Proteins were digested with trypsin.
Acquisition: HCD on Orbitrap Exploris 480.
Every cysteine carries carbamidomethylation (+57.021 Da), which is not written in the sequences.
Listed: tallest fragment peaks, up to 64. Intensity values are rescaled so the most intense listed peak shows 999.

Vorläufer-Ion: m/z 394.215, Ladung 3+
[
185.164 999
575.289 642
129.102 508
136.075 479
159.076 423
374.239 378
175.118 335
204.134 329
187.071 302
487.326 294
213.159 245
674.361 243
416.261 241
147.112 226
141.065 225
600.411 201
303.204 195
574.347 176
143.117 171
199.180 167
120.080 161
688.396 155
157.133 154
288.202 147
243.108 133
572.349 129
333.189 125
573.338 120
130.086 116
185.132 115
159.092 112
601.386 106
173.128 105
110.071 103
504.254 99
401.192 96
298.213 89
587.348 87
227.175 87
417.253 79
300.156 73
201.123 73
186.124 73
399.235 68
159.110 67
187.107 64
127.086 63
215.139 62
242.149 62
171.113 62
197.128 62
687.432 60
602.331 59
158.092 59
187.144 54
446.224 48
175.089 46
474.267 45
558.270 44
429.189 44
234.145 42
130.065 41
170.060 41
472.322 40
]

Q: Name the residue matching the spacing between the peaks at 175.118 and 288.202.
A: A residue mass of 113.084, that of leucine or isoleucine (L/I), matches the observed gap of 113.084.

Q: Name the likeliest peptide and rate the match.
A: KTSEYGVQLR
Reliability: 0.99

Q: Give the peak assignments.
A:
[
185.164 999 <unassigned>
575.289 642 <unassigned>
129.102 508 <unassigned>
136.075 479 <Imm-Y>
159.076 423 <unassigned>
374.239 378 <unassigned>
175.118 335 <y1>
204.134 329 <unassigned>
187.071 302 <unassigned>
487.326 294 <unassigned>
213.159 245 <unassigned>
674.361 243 <unassigned>
416.261 241 <y3>
147.112 226 <unassigned>
141.065 225 <unassigned>
600.411 201 <unassigned>
303.204 195 <unassigned>
574.347 176 <unassigned>
143.117 171 <unassigned>
199.180 167 <unassigned>
120.080 161 <unassigned>
688.396 155 <unassigned>
157.133 154 <unassigned>
288.202 147 <y2>
243.108 133 <unassigned>
572.349 129 <y5>
333.189 125 <unassigned>
573.338 120 <unassigned>
130.086 116 <unassigned>
185.132 115 <unassigned>
159.092 112 <b3^2>
601.386 106 <unassigned>
173.128 105 <unassigned>
110.071 103 <unassigned>
504.254 99 <unassigned>
401.192 96 <unassigned>
298.213 89 <unassigned>
587.348 87 <unassigned>
227.175 87 <unassigned>
417.253 79 <unassigned>
300.156 73 <b3-NH3>
201.123 73 <unassigned>
186.124 73 <unassigned>
399.235 68 <y3-NH3>
159.110 67 <unassigned>
187.107 64 <unassigned>
127.086 63 <unassigned>
215.139 62 <unassigned>
242.149 62 <unassigned>
171.113 62 <unassigned>
197.128 62 <unassigned>
687.432 60 <unassigned>
602.331 59 <unassigned>
158.092 59 <y1-NH3>
187.144 54 <unassigned>
446.224 48 <b4>
175.089 46 <unassigned>
474.267 45 <unassigned>
558.270 44 <unassigned>
429.189 44 <unassigned>
234.145 42 <unassigned>
130.065 41 <unassigned>
170.060 41 <unassigned>
472.322 40 <unassigned>
]

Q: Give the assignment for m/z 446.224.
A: m/z 446.224 is due to b4, that is, the first 4 residues (KTSE), charge 1+.

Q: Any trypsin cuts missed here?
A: The enzyme failed to cut after K1, giving a count of 1.

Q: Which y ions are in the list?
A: y1, y2, y3 and y5.